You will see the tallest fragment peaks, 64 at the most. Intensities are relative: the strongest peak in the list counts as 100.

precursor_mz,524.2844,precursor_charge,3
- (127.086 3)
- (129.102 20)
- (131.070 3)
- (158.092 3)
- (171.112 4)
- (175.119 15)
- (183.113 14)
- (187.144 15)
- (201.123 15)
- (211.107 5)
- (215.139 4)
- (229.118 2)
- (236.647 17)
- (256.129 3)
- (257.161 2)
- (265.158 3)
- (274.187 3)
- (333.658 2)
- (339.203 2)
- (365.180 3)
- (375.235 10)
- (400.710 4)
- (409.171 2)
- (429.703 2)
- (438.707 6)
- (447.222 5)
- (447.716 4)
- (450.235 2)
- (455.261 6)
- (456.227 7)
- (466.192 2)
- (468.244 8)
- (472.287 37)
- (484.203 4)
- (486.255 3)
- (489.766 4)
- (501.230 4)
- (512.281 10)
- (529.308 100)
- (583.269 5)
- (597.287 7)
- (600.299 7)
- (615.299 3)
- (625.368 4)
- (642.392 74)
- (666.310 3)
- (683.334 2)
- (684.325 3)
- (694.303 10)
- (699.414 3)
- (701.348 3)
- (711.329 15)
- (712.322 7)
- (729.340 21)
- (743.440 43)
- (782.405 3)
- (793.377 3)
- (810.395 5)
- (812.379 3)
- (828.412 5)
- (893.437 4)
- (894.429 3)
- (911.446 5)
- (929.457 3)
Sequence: EVKEENVTLGPTVR
Reliability: very high
PTMs: none; Theoretical neutral mass: 1569.8362 Da; Explained intensity: 78%; Cleavages seen: 11 of 13; Observed mass: 1569.831 Da; Stretches of unproven order: E1-V2, K3-E4
Matched peaks:
mz,ion
529.308,y5
642.392,y6
743.440,y7
472.287,y4
729.340,b6
236.647,y4++
175.119,y1
711.329,b6-H2O
187.144,internal-TL-CO
201.123,a2
512.281,y5-NH3
375.235,y3
468.244,b4-H2O
456.227,b8-H2O++
597.287,b5-H2O
455.261,y4-NH3
211.107,b2-H2O
911.446,b8-H2O
810.395,b7-H2O
828.412,b7
501.230,internal-KEEN
171.112,internal-LG
625.368,y6-NH3
215.139,internal-TL
701.348,a6
256.129,internal-GPT
615.299,b5
274.187,y2
265.158,y5++
929.457,b8
158.092,y1-NH3
486.255,b4
229.118,b2
339.203,b3-H2O
257.161,y2-NH3

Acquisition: Sample source (organism): Marchantia polymorpha. The peptides result from digestion with trypsin. These are HCD spectra acquired on Orbitrap Exploris 480.